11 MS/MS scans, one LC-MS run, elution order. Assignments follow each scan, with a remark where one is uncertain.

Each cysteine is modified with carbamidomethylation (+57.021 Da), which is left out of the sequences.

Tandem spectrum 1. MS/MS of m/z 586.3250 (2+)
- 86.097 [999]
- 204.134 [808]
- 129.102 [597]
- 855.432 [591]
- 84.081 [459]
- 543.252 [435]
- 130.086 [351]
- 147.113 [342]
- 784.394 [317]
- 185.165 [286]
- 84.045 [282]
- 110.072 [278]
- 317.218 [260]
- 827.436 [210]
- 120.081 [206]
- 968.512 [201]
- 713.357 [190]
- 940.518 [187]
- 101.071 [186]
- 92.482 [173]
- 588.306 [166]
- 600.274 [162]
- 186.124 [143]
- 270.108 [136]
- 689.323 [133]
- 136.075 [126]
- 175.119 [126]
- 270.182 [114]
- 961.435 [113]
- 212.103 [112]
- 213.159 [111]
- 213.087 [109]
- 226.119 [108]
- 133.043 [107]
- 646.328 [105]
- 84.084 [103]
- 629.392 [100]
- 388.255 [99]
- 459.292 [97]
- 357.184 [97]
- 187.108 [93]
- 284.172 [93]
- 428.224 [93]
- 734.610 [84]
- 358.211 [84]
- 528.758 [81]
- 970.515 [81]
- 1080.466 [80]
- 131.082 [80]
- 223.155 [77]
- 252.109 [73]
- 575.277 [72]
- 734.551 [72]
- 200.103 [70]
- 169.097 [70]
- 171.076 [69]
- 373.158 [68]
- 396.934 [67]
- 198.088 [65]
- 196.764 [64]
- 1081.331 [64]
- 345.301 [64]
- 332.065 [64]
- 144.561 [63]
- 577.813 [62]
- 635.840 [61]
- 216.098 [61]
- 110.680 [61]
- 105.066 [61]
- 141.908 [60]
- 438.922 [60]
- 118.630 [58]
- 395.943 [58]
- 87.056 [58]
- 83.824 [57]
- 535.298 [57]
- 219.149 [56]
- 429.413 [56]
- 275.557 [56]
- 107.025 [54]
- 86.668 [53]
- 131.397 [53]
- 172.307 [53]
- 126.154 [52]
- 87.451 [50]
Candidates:
- DVSRPASAAVAK 0.40
- DVRNAVEAAVK 0.15
Different peptides fit this precursor.
Peak annotations (best match):
84.081 immonium K-NH3
129.102 y1-H2O
130.086 y1-NH3
147.113 y1
187.108 a2
317.218 y3
357.184 b7++
388.255 y4
428.224 b9++
459.292 y5
577.813 p-NH3++
713.357 b7
784.394 b8
827.436 a9
855.432 b9
940.518 y10-NH3

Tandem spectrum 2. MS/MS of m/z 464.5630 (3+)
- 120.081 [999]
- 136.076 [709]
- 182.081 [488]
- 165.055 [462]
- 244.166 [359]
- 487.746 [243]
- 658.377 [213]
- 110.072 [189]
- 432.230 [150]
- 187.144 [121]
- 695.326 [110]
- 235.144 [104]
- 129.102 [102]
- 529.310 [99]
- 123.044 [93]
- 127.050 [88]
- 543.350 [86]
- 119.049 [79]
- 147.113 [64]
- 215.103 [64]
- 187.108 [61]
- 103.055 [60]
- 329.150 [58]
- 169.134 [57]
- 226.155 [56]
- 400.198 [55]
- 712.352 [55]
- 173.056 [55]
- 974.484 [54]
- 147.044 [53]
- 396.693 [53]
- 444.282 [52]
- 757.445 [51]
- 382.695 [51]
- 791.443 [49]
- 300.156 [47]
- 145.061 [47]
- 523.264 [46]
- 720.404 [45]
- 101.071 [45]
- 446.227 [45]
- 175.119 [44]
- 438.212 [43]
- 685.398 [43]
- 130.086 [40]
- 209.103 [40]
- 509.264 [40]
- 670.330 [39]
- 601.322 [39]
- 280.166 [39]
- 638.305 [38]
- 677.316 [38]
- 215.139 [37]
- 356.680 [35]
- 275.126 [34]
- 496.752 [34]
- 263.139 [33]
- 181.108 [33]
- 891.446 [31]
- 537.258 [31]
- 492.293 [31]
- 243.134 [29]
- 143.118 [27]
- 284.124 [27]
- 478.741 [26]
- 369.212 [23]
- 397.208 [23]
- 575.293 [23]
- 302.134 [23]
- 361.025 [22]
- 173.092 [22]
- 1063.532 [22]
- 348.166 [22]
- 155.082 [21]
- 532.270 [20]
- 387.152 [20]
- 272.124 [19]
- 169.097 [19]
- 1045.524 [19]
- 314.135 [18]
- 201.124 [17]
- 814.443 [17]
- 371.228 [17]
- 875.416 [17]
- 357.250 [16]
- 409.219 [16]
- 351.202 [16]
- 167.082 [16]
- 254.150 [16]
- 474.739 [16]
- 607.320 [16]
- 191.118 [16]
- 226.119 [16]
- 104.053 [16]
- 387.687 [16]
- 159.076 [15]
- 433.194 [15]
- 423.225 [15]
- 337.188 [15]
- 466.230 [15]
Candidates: no confident match

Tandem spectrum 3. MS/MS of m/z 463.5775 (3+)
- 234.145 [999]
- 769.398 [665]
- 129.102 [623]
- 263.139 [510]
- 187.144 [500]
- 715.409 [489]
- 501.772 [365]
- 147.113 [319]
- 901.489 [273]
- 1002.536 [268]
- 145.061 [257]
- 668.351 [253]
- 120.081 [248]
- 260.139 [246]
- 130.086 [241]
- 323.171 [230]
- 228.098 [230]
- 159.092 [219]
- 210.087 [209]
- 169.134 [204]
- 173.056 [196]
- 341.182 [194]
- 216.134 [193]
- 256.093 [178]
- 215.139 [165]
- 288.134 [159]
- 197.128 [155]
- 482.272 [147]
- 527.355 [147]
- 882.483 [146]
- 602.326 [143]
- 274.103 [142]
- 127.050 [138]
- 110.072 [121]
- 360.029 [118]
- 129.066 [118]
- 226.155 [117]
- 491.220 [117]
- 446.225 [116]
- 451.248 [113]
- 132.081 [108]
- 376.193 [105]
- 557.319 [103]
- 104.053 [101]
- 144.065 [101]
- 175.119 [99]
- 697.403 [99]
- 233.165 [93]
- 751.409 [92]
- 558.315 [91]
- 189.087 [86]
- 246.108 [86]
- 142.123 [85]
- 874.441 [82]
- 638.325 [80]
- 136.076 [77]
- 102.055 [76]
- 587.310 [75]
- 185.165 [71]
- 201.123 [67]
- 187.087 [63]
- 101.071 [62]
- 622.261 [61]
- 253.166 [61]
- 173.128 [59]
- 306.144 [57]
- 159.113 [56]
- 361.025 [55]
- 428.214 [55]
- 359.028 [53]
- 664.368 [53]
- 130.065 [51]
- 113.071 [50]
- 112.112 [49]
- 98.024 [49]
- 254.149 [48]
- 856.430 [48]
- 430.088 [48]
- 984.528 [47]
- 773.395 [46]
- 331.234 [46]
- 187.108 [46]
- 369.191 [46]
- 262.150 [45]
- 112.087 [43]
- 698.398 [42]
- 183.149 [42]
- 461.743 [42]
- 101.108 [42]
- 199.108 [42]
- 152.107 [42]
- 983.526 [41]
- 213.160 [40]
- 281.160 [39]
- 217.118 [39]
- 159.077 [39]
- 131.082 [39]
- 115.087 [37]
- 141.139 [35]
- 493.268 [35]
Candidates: no peptide assigned

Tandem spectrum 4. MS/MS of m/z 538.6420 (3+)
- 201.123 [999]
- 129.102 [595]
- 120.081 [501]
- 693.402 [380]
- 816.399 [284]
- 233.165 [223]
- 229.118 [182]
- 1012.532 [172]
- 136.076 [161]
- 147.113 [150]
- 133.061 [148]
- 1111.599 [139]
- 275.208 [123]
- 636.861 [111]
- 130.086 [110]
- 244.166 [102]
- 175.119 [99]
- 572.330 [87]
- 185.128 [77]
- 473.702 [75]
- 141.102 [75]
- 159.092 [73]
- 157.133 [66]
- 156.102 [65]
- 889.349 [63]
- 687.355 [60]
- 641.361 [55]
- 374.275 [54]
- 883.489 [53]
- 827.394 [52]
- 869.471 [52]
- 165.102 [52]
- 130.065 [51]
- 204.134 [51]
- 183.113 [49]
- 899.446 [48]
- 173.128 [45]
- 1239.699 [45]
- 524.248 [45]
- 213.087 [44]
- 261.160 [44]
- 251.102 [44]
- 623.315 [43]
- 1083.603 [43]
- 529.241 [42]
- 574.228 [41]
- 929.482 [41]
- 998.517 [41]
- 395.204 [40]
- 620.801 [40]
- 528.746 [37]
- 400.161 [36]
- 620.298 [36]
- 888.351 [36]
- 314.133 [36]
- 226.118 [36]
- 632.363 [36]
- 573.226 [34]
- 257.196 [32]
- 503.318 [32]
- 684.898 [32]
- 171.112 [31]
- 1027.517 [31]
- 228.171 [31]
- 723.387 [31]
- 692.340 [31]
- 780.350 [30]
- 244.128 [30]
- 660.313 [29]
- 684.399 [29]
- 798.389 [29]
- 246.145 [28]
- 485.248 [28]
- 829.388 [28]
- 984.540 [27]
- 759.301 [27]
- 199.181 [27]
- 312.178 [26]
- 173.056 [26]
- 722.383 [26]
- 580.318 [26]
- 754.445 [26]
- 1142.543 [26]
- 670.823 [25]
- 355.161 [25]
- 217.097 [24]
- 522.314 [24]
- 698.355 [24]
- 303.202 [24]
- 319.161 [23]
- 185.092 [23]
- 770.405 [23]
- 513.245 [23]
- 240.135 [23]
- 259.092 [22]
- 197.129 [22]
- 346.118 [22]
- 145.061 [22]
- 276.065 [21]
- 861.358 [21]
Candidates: no confident match
Some peaks fit a peptide that may have been co-isolated: FDHIFYTGNSMVGK (3+), giving y1 147.113, y2 204.134, y3 303.202, b3 400.161, b4 513.245, b5 660.313, y7 692.340

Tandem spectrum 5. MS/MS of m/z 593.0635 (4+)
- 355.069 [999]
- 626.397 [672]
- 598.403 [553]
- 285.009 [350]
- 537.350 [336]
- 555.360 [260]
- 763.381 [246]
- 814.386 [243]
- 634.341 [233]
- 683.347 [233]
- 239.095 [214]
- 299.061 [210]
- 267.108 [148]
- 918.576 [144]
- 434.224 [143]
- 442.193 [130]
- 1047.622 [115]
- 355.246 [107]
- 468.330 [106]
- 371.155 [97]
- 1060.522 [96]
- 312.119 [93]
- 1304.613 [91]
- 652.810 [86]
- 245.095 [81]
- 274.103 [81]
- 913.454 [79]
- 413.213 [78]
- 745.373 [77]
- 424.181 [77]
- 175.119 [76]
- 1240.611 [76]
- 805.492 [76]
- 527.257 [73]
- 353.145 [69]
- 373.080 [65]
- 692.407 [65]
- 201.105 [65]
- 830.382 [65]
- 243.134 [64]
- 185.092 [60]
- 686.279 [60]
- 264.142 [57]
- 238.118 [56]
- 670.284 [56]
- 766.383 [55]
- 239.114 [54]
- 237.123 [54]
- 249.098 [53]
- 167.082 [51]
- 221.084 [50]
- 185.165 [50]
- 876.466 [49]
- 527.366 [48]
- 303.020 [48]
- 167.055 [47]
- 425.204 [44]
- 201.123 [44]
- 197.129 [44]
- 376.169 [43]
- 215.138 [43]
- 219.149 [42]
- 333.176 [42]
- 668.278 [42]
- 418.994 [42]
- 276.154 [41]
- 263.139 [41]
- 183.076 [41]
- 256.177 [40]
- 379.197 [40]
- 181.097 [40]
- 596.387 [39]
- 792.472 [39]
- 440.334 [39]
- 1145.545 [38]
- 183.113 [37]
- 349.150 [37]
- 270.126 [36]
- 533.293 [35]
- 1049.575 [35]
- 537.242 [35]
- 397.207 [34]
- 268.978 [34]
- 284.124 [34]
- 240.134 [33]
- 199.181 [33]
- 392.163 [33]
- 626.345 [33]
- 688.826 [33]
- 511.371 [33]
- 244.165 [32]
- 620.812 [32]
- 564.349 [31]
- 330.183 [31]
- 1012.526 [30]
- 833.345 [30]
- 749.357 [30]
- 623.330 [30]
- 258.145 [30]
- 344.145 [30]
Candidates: no reliable match

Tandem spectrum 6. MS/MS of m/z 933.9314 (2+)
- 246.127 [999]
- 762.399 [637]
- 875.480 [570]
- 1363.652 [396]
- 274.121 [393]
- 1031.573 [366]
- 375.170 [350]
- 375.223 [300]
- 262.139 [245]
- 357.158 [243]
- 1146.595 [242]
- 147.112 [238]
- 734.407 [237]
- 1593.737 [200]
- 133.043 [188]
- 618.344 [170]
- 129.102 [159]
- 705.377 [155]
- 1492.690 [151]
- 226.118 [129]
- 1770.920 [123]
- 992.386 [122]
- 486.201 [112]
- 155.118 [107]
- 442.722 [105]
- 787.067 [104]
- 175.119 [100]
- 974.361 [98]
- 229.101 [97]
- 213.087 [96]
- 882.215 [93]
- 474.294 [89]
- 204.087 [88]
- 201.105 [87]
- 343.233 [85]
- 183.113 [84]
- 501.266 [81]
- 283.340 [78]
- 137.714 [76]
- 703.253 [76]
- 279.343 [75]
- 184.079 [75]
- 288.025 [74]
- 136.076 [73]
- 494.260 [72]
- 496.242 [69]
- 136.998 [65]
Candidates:
- CLTENTELCELLTDR 0.75
Peak annotations:
133.043 a1
175.119 y1
246.127 a2
274.121 b2
357.158 b3-H2O
375.170 b3
486.201 b4-H2O
1363.652 y11
1492.690 y12
1593.737 y13

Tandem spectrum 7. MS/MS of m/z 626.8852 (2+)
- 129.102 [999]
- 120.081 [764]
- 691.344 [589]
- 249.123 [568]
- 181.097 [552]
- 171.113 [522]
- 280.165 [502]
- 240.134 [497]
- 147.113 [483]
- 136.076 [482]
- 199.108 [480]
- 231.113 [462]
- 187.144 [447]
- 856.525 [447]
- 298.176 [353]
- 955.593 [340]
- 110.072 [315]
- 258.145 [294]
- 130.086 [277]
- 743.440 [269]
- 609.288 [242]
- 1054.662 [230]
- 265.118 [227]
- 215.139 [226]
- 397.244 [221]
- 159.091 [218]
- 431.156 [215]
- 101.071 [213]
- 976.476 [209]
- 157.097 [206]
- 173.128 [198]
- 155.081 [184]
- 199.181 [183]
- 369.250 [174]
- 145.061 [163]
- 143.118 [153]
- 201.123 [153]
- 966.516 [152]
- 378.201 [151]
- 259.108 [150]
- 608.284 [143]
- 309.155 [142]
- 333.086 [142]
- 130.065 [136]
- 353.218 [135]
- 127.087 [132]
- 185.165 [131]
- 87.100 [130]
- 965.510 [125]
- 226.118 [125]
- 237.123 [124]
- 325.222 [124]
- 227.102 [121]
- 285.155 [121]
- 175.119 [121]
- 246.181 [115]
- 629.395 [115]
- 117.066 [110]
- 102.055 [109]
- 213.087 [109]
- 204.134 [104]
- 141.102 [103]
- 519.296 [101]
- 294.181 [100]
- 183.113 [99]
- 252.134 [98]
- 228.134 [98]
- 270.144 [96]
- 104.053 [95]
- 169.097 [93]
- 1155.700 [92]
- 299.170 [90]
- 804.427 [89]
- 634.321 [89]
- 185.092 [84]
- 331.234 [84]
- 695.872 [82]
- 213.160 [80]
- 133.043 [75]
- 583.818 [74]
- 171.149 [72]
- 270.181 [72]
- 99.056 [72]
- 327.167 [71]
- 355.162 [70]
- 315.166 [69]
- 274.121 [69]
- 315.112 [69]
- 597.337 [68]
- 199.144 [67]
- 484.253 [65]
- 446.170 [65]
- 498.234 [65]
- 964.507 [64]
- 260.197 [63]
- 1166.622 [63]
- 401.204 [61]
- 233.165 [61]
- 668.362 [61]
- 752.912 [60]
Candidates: not identified

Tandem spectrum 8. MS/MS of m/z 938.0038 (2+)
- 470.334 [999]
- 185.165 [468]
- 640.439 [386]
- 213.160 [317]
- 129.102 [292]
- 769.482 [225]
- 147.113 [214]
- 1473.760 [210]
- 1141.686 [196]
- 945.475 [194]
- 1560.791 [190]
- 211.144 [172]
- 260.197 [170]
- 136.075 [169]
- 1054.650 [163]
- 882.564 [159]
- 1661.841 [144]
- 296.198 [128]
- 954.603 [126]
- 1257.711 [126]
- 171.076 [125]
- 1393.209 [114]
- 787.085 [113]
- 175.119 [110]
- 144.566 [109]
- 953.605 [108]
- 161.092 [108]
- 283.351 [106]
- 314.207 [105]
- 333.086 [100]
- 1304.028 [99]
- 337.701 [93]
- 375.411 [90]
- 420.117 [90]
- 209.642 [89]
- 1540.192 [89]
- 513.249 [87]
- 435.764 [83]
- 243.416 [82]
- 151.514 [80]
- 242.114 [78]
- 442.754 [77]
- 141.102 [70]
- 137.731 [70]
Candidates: unassigned

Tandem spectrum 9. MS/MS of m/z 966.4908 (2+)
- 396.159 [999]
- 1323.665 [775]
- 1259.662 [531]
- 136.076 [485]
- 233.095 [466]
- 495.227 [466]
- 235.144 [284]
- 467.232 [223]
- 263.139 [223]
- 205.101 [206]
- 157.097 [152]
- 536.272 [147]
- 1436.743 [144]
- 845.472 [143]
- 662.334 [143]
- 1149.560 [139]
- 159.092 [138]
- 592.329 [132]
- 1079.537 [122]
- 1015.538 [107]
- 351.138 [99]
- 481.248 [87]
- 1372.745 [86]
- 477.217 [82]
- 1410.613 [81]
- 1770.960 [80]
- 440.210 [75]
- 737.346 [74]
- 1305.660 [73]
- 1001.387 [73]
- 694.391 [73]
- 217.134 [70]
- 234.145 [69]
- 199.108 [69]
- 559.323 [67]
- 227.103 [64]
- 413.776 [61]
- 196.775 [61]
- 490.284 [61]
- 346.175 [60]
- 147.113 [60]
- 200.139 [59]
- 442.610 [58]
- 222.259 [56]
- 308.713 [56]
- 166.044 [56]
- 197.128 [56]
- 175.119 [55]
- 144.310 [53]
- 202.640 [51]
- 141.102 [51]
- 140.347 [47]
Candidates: unassigned

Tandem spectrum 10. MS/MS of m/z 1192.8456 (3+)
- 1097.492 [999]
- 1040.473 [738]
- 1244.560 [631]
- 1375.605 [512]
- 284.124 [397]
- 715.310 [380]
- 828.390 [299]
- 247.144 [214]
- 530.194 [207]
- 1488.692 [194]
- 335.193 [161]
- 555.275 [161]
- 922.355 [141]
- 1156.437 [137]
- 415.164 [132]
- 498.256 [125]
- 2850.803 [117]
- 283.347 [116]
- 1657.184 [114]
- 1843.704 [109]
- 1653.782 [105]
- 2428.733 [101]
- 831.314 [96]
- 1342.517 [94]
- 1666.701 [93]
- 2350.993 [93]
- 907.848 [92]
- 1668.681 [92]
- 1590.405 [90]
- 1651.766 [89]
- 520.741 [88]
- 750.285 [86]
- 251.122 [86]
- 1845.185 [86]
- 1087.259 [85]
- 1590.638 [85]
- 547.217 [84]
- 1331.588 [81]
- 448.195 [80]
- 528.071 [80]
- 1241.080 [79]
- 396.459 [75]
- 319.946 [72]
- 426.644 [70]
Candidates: not identified

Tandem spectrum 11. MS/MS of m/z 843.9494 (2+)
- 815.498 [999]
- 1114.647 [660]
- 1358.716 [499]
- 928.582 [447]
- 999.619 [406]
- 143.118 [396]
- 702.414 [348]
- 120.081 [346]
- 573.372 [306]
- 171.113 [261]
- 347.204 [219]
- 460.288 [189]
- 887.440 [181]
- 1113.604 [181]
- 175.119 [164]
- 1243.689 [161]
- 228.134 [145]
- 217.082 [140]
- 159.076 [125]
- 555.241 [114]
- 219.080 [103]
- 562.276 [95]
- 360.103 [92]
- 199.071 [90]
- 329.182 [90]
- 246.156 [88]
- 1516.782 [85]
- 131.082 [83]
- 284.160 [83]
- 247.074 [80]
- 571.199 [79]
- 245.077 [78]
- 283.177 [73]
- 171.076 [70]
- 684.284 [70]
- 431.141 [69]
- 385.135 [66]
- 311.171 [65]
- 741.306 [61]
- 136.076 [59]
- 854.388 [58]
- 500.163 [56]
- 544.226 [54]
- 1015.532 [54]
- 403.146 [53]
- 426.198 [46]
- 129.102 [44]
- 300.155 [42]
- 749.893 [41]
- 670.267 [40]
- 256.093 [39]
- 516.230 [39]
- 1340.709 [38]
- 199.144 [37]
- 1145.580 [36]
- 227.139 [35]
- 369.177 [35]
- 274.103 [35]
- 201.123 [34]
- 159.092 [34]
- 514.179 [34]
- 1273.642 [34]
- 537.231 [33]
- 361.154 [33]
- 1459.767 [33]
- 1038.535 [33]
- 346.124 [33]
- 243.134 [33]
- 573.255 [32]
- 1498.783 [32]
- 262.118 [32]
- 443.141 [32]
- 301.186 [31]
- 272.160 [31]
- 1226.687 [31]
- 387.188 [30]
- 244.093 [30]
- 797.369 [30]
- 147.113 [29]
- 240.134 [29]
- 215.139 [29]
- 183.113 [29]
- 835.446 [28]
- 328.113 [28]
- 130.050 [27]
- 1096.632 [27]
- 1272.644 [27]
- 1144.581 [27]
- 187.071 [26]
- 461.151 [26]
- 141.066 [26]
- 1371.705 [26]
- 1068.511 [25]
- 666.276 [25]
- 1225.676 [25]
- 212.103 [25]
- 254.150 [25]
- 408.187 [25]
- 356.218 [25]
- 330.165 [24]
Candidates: unassigned

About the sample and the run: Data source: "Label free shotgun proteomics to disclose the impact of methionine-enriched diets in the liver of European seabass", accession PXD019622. The sample was prepared from Dicentrarchus labrax. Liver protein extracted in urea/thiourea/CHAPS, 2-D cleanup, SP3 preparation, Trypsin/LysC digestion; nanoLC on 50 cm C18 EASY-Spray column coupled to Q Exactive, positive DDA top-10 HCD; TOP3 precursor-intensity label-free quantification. Recorded for this sample: material: liver; time: 85 days of feeding. The proteins had been digested by trypsin. The data come from Q Exactive.